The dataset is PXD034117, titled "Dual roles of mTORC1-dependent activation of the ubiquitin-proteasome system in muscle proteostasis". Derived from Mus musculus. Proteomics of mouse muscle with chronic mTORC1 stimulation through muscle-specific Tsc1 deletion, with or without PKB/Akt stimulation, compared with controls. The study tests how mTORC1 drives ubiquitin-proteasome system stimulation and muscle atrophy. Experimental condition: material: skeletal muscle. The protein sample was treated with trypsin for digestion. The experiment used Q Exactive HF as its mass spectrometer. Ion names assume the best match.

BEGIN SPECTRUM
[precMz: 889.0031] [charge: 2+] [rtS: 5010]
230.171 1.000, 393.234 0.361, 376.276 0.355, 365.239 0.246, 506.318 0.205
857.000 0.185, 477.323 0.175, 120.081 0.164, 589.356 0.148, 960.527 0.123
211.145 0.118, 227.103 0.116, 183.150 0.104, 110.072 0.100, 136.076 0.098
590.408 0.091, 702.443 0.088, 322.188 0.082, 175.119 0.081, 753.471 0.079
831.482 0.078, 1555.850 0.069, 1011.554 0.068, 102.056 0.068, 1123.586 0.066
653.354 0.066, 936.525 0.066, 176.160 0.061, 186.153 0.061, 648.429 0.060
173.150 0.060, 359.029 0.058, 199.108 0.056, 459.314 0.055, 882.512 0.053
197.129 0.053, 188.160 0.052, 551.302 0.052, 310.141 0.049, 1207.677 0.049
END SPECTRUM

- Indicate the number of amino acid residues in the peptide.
  10 residues.

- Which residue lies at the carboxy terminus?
  Lysine [K].

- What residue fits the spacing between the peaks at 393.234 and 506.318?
  A difference of 113.084 is observed; it matches leucine or isoleucine (L/I), residue mass 113.084.

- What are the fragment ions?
  y1 +K(tmt) 376.276 | y2 +T 477.323 | y3 +L 590.408 | y4 +Y 753.471 | y5 +E 882.512 | y6 +E 1011.554 | b1 +(tmt)-Y 393.234 | b2 +L 506.318 | b3 +M(ox) 653.354 | y2-H2O 459.314 | y8-CH4SO 1207.677 | b3-CH4SO 589.356 | b4-CH4SO 702.443 | b5-CH4SO 831.482 | b6-CH4SO 960.527 | b7-CH4SO 1123.586 | a1 365.239 | precursor-CH4SO++ 857.000 | imm. E 102.056 | imm. Y 136.076 | cleaved tag 230.171

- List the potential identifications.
  (tmt)-YLM(ox)IEEYLTK(tmt), probability 99%